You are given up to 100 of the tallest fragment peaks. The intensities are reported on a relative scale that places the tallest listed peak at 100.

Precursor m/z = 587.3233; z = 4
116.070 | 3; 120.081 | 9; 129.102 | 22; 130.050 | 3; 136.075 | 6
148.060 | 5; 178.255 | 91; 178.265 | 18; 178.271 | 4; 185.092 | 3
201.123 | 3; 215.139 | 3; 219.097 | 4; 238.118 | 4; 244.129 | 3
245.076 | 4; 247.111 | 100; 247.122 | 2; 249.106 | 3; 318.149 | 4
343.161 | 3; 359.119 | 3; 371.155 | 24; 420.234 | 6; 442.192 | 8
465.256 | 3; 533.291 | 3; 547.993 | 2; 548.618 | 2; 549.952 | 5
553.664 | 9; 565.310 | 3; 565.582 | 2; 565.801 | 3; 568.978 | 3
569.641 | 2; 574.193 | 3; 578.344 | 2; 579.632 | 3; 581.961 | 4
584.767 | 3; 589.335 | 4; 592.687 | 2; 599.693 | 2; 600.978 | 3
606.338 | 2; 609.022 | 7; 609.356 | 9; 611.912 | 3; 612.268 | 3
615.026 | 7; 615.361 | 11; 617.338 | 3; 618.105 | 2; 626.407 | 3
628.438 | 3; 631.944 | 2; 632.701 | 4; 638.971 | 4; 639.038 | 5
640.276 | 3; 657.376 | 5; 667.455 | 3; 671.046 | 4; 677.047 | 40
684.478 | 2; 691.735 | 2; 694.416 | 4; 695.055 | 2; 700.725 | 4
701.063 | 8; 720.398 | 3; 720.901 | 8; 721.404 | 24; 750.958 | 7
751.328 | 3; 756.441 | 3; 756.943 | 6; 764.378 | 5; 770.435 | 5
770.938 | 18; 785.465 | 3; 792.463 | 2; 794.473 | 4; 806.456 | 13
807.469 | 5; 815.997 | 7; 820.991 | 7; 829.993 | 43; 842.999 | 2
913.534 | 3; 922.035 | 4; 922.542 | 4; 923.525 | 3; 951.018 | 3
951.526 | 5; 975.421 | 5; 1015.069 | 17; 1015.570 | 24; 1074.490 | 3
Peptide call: KAGAHLQGGAKRVIISAPSADAPM - 0.90
Elemental formula: C101H172N32O30S
Explained intensity: 45%
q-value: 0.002
Neutral mass: 2345.264 Da
Stretches of unproven order: K1-H5, Q7-I14, P18-S19, A20-D21, P23-M24
Peak annotations:
120.081 → b3-H2O 2+
247.111 → y2
318.149 → y3
343.161 → internal SAPS
371.155 → internal PSAD
442.192 → internal PSADA
465.256 → b5
553.664 → b17 3+
578.344 → b6
615.026 → b19 3+
615.361 → b19 3+ M+1
677.047 → b21 3+
694.416 → b14 2+
700.725 → b22 3+
701.063 → b22 3+ M+1
750.958 → b15 2+
785.465 → b16-H2O 2+
794.473 → b16 2+
820.991 → b17-H2O 2+
829.993 → b17 2+
922.035 → b19 2+
922.542 → b19 2+ M+1
1015.069 → b21 2+
1015.570 → b21 2+ M+1

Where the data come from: Sampled organism(s): Homo sapiens. Sample details: material: brain tumor tissue; clinical group: medulloblastoma; extract: HLA class II immunoprecipitation (Tü39 and L243). There was no protease digestion in this experiment. MS2 spectra: HCD, acquired on Orbitrap Fusion Lumos.